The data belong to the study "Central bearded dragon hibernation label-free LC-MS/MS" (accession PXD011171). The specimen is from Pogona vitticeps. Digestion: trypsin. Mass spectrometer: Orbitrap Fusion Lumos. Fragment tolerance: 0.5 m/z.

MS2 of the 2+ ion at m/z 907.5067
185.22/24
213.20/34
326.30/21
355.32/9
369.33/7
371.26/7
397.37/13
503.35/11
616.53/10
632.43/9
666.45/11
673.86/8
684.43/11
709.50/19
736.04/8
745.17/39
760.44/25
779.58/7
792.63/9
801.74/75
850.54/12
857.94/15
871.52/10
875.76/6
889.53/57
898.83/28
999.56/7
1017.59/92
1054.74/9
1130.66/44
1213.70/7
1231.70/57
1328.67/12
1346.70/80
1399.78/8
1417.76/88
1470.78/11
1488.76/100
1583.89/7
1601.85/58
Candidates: {"VIIAADTIKEQEQISR": 0.99}
PTMs: none | Elemental formula: C78H136N22O27 | Theoretical neutral mass: 1812.9945 Da | Precursor mass error: +2.4 ppm | Matched intensity: 97% | Backbone bonds with an ion: 12 of 15 | Protein's organism: Pogona vitticeps | Neutral mass: 1812.999 Da | Order not fixed by the main ion series: Q13-R16
Ion assignments: 1488.76 = y13, 1017.59 = y8, 1417.76 = y12, 1346.70 = y11, 801.74 = y14++, 1601.85 = y14, 889.53 = y7, 1231.70 = y10, 1130.66 = y9, 745.17 = y13++, 213.20 = b2, 898.83 = prec-H2O++, 760.44 = y6, 185.22 = a2, 326.30 = b3, 709.50 = y12++, 857.94 = y15++, 397.37 = b4, 1328.67 = y11-H2O, 684.43 = b7, 666.45 = b7-H2O, 503.35 = y4, 1470.78 = y13-H2O, 871.52 = y7-H2O, 616.53 = y10++, 792.63 = y14-H2O++, 1054.74 = b10, 632.43 = y5, 1399.78 = y12-H2O, 736.04 = y13-H2O++, 673.86 = y11++, 999.56 = y8-H2O, 779.58 = b8-H2O, 1583.89 = y14-H2O, 1213.70 = y10-H2O, 369.33 = a4